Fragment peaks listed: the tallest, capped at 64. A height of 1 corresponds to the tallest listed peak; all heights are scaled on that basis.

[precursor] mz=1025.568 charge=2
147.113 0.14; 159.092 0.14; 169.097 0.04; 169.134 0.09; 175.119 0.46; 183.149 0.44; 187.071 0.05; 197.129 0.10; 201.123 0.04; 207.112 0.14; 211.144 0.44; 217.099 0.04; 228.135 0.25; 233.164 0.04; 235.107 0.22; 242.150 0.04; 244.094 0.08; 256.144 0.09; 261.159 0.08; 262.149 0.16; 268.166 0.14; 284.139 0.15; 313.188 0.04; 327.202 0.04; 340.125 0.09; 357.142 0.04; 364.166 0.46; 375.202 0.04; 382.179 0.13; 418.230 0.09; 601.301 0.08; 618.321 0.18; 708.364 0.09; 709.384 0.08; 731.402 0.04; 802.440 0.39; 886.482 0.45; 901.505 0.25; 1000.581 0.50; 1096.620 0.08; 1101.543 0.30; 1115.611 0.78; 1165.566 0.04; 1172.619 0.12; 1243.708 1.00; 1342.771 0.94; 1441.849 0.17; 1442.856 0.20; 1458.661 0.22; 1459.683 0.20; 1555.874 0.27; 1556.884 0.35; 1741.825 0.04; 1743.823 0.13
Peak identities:
y1: 175.119
a2: 207.112
b2-H2O: 217.099
int. LN: 228.135
int. FL-CO: 233.164
b2: 235.107
int. NE: 244.094
int. FL: 261.159
y2: 262.149
int. NVV: 313.188
int. LNV: 327.202
b3-H2O: 364.166
int. FLN: 375.202
b3: 382.179
y5-NH3: 601.301
y5: 618.321
b6: 708.364
y6: 731.402
y7: 802.440
b16-NH3 2+: 886.482
y8: 901.505
y9: 1000.581
y10: 1115.611
y11: 1243.708
y12: 1342.771
y13: 1441.849
y13 13C: 1442.856
y14: 1555.874
y14 13C: 1556.884
Leading candidate: FSFLNVVKDVVAILNESR 99%
Mods: none
Monoisotopic mass: 2049.1259 Da
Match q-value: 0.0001
Precursor neutral mass: 2049.121 Da
Order taken from the database: F1-S2, L14-E16

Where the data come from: Sampled organism(s): Arabidopsis thaliana. The sample: strain: Col-0; material: roots; treatment: naphthyl acetic acid; dose: 5 µM; time: 3 days after treatment (17 days growth); medium: 0.3x Murashige and Skoog, 1% sucrose, liquid; extract: anti-GFP co-immunoprecipitation of crosslinked microsomes. The protease here was trypsin. The mass spectrometer used for acquisition was Q Exactive.